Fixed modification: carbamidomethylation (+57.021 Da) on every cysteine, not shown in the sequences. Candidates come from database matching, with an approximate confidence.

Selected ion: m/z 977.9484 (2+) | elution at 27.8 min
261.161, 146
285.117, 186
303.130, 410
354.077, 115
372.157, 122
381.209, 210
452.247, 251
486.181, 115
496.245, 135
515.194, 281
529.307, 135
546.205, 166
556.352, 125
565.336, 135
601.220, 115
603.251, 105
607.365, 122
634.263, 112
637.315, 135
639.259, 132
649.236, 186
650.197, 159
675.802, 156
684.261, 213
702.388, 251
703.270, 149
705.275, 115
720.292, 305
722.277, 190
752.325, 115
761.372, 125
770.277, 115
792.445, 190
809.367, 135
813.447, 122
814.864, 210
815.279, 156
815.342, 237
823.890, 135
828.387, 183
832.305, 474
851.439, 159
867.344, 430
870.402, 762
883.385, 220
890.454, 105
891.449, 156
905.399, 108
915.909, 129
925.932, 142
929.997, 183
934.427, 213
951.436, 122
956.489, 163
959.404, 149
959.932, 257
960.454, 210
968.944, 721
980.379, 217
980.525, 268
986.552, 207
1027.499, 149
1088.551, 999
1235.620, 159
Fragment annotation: {"y3": 381.209, "y4": 452.247, "y5": 565.336, "y6": 702.388, "y8": 890.454, "y10": 1088.551, "y11": 1235.620, "y16^2+": 870.402, "y17^2+": 934.427, "b3": 303.130, "b8": 867.344, "b14^2+": 752.325, "y17-NH3^2+": 925.932, "b3-H2O": 285.117, "b4-H2O": 372.157, "b6-H2O": 601.220, "b16-NH3^2+": 814.864, "parent-H2O^2+": 968.944}
Interpretation: SQSSNDTFPTGMHIAAYK
Match probability: 99%
PTMs: none | Calculated monoisotopic mass: 1953.8891 Da | Share of listed intensity explained: 41% | Bond coverage: 10 of 17 | Order not fixed by the main ion series: S4-T7, P9-T10, G11-M12, A16-K18

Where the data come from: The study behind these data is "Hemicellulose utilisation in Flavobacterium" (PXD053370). Sample origin: Flavobacterium sp. F52. Conditions of this sample: strain: DSM2064 (UW101); material: whole cells; medium: minimal A medium with xyloglucan. The enzyme used for digestion was trypsin. Spectra were acquired on Orbitrap Fusion.